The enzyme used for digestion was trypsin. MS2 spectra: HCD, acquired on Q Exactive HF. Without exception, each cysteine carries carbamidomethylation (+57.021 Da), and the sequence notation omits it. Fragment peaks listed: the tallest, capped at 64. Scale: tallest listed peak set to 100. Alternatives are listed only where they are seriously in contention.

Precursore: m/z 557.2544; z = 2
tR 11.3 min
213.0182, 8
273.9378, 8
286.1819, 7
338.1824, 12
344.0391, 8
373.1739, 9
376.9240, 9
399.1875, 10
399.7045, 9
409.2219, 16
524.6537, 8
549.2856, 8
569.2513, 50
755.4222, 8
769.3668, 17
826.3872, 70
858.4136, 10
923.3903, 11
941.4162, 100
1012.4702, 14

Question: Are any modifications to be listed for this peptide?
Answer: Yes, the following: lactylation on K5.

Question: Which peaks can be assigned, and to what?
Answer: 338.1824 y2+, 373.1739 internal-DGK[Lactyl], 409.2219 y3+, 569.2513 y4+, 769.3668 y5+, 826.3872 y6+, 941.4162 y7+

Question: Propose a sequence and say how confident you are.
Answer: TADGK[Lactyl]CAYR (90%)

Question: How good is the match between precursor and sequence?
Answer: Computed m/z 557.2533, giving +2.0 ppm error.

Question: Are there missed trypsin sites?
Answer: No missed cleavages.

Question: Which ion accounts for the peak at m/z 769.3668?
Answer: m/z 769.3668 is assigned as y5+, that is, the last 5 residues (KCAYR), charge 1+.